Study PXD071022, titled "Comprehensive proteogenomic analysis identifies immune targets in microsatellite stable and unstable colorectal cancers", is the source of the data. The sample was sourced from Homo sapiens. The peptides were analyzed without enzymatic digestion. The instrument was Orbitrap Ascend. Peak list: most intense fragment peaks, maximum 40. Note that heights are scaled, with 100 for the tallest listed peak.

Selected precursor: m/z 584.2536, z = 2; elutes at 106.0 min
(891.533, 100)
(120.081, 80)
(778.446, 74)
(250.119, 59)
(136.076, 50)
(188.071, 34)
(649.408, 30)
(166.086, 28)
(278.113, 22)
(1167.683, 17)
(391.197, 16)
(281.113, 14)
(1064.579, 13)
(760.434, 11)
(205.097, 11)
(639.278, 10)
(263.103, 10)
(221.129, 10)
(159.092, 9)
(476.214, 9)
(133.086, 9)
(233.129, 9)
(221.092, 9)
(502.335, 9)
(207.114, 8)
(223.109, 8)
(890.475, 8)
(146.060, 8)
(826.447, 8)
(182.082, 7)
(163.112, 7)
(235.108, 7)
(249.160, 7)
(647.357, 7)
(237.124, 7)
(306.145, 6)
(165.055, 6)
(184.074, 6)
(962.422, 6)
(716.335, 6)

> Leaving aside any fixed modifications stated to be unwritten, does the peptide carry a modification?
No, nothing to report.

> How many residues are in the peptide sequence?
9 residues.

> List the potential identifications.
PYTNYTFDF
Assignment confidence: very high, 99%
Other possibilities: nothing close

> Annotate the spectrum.
120.081,immonium F
136.076,immonium Y
166.086,y1
233.129,a2
263.103,y2-H2O
281.113,y2
476.214,b4
639.278,b5

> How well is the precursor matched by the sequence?
The error is +0.5 ppm, given a calculated m/z of 584.2533.

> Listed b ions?
b4 and b5.